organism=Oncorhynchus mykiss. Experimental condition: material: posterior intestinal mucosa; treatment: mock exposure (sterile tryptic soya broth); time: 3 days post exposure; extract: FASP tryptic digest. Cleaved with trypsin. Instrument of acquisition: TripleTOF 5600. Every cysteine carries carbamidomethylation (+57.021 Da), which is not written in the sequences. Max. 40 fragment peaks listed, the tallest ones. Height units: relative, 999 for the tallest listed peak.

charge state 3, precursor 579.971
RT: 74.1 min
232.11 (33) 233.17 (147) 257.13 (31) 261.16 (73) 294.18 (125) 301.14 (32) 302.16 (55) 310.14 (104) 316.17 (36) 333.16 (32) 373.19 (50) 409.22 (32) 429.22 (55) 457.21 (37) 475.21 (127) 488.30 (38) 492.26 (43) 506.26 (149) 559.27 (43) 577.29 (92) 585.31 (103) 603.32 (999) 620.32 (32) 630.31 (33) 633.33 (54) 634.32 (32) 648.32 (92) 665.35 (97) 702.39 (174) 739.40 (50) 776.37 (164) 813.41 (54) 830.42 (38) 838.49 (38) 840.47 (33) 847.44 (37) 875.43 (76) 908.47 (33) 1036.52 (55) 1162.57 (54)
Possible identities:
1) LFPAFGFGAQVPPDFK: confident, 99%
Modified residues: none
Calculated mass: 1736.8926 Da
Intensity explained: 65%
Bonds covered: 8 of 15
Precursor neutral mass: 1736.891 Da
Order not shown by the fragments: L1-F2, P3-F5, F7-A9, P13-D14, F15-K16
Marked peaks: {"a2+": 233.17, "GAQ internal": 257.13, "b2+": 261.16, "y2+": 294.18, "y5++": 302.16, "PPD internal": 310.14, "FPA internal": 316.17, "GFGA internal": 333.16, "PPDF internal": 457.21, "y4+": 506.26, "y5-H2O+": 585.31, "y5+": 603.32, "b6+": 633.33, "y6+": 702.39, "y7-NH3+": 813.41, "b9+": 908.47, "b10+": 1036.52, "y11+": 1162.57}